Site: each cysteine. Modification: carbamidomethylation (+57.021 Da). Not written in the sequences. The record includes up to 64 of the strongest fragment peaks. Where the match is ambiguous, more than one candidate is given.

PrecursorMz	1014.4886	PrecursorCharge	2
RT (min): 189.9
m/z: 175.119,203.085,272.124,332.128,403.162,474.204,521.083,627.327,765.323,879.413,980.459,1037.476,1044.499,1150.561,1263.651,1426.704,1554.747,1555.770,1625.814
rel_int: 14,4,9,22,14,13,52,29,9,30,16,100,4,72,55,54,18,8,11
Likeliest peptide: MAEAAQYLLGTHDFSAFR (fairly high, 95%)
Molecular formula: C91H134N24O27S; Intensity explained: 88%; Bond coverage: 12 of 17; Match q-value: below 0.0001; Taxon: Pseudomonas putida; Precursor neutral mass: 2026.963 Da
Fragment annotation: y1 = 175.119 | y5 = 627.327 | y7 = 879.413 | y8 = 980.459 | y9 = 1037.476 | y10 = 1150.561 | y11 = 1263.651 | y12 = 1426.704 | y13 = 1554.747 | y14 = 1625.814 | b2 = 203.085 | b3 = 332.128 | b4 = 403.162 | b5 = 474.204 | b7 = 765.323 | internal-AEA = 272.124

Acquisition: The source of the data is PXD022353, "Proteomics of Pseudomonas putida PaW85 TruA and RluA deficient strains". Sample: Pseudomonas putida KT2440. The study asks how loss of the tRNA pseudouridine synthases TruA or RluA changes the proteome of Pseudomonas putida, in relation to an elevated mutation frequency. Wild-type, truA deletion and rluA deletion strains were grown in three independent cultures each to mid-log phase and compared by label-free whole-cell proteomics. Conditions of this sample: strain: PaW85 (KT2440 isogenic); material: whole cells; genotype: wild type; medium: M9 glucose + casamino acids; time: mid-log phase. Enzyme: trypsin. Measured on LTQ Orbitrap XL.